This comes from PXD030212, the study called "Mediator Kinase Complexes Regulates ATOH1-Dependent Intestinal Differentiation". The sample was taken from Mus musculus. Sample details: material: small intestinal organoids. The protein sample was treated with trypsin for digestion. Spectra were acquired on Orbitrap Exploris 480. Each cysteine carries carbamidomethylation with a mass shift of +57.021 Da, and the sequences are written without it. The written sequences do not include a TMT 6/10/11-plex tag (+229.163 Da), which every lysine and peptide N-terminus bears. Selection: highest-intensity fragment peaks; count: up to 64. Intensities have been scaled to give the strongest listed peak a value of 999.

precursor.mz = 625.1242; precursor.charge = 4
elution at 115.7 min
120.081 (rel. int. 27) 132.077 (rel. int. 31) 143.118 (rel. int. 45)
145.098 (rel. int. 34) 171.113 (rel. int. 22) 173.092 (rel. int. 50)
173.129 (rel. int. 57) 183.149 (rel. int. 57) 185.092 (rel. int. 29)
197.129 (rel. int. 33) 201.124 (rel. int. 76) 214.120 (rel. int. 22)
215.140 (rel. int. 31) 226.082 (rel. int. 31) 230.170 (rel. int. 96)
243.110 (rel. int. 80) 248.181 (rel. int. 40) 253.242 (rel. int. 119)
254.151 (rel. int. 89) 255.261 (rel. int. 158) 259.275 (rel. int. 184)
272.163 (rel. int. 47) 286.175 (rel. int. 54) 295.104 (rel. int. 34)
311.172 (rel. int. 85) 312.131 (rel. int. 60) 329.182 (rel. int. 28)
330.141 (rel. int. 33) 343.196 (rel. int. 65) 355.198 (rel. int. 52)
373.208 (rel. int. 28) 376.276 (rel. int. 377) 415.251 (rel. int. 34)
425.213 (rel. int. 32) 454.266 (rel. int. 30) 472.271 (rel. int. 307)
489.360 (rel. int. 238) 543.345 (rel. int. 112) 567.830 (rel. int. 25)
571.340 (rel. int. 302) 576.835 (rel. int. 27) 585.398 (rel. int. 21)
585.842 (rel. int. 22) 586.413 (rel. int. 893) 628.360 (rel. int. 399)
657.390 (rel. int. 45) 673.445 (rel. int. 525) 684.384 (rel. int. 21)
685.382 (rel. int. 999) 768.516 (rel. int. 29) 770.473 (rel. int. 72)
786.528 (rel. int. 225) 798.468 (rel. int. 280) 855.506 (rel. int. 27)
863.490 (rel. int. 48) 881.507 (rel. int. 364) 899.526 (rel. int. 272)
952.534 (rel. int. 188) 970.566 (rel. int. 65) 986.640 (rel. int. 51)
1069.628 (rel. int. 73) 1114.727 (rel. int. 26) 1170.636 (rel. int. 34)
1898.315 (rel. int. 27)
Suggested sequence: GGAGVGGITAVTVNQSLLSPLK
Reliability: 0.99
Alternative assignments: none
Precursor error: -0.2 ppm | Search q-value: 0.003 | Source protein: Keratin, type II cytoskeletal 8 (Krt8, P11679) | Residues: 62-83 | Organism: Mus musculus | Observed mass: 2496.468 Da | Cleavage: one end was not made by the enzyme | Stretches of unproven order: G1-A3, T9-V11, T12-Q15, S16-L17
Fragment assignments: 143.118: int GI-CO, 145.098: int TA-CO, 171.113: int GI, 173.092: int TA, 173.129: int VT-CO, 185.092: int SP, 197.129: int IT-H2O, 201.124: int VT, 214.120: int VN, 215.140: int IT, 230.170: whole tag, 243.110: int NQ, 254.151: int GIT-H2O, 272.163: int GIT, 286.175: int ITA, 311.172: int QSL-H2O, 312.131: int NQS-H2O, 329.182: int QSL, 330.141: int NQS, 343.196: int GITA, 373.208: int TAVT, 376.276: y1, 415.251: b3, 454.266: b4-H2O, 472.271: b4, 489.360: y2, 543.345: a5, 571.340: b5, 586.413: y3, 628.360: b6, 657.390: a7, 673.445: y4, 685.382: b7, 768.516: y5-H2O, 770.473: a8, 786.528: y5, 798.468: b8, 881.507: b9-H2O, 952.534: b10-H2O, 986.640: y7, 1069.628: b11